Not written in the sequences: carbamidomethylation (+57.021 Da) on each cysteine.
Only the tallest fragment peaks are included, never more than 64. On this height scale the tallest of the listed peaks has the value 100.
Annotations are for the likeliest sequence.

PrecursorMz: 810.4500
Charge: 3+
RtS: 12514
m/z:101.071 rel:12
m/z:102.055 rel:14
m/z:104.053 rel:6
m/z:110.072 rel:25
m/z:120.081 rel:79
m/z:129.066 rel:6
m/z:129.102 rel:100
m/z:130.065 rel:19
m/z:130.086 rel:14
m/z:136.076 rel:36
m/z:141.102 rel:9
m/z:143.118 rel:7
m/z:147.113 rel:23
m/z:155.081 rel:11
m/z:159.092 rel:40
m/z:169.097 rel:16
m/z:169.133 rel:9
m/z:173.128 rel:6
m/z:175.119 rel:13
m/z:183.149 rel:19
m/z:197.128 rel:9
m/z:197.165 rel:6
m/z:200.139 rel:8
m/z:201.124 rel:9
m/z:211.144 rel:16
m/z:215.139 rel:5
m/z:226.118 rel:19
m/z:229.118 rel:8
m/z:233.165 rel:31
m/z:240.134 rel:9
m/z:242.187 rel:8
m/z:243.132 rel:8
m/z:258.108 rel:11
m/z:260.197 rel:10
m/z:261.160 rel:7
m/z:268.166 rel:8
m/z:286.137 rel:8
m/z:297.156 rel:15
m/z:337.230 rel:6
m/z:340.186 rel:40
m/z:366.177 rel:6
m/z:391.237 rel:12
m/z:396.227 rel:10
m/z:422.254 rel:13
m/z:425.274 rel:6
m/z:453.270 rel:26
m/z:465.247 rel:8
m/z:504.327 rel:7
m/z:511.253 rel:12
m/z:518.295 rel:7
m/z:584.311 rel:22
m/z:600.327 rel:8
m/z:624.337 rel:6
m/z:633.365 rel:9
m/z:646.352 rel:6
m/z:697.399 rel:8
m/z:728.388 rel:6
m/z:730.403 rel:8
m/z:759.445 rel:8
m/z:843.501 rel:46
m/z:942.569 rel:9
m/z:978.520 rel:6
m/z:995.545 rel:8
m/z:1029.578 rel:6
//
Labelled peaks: y1 +K 147.113; y2 +I 260.197; y3 +M 391.237; y4 +I 504.327; y5 +E 633.365; y7 +PL 843.501; y7^2 422.254; y8 +V 942.569; b2 +FL 261.160; b4 +KE 518.295; b5 +Q 646.352; b6 +I 759.445; y1-18 129.102; y1-17 130.086; y2-18 242.187; a2 233.165; int(PLE) 340.186; int(PLEI) 453.270; int(PLEIM) 584.311; int(PLEIMI) 697.399; imm(Q) 101.071; imm(E) 102.055; imm(M) 104.053; imm(F) 120.081; imm(W) 159.092
Peptide candidates:
  FLKEQIKLDEGWVPLEIMIK: very likely
Mods: none | Error: -6.5 ppm | Bond coverage: 11 of 19 | From protein: Lupus La protein (SSB, P05455) | Residues: 35-54 | Measured neutral mass: 2428.328 Da | Residues whose order the peaks leave open: F1-L2, K3-E4, K7-W12, P14-L15

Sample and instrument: Taxon: Homo sapiens. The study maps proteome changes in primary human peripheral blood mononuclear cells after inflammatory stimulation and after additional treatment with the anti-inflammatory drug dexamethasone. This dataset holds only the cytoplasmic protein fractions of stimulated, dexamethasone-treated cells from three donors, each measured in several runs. Conditions of this sample: material: peripheral blood mononuclear cells; treatment: inflammatory stimulation plus dexamethasone; extract: cytoplasmic proteins. Digestion was done with trypsin. Fragment ions were generated by HCD.